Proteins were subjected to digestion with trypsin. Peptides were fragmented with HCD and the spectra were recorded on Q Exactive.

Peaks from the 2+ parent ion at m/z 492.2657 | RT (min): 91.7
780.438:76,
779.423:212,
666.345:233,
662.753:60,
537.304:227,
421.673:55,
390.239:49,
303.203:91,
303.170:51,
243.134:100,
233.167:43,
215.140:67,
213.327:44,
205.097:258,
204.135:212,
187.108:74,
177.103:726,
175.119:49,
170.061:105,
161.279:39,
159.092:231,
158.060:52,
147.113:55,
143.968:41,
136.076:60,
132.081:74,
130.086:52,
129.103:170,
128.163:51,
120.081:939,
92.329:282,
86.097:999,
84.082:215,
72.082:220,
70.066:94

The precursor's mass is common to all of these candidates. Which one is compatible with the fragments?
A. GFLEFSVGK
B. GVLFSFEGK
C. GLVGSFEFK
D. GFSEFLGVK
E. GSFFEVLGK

GFLEFSVGK, choice A. Totals of matched b and y ions: 8 for A, 2 for B, 1 for C, 4 for D and 2 for E.

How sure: 99%
Peak labels:
72.082: imm. V
84.082: imm. K-NH3
86.097: imm. L/I
120.081: imm. F
129.103: y1-H2O
130.086: y1-NH3
147.113: y1
177.103: a2
187.108: y2-NH3
204.135: y2
205.097: b2
215.140: internal-LE-CO
243.134: internal-LE
303.203: y3
390.239: y4
537.304: y5
666.345: y6
779.423: y7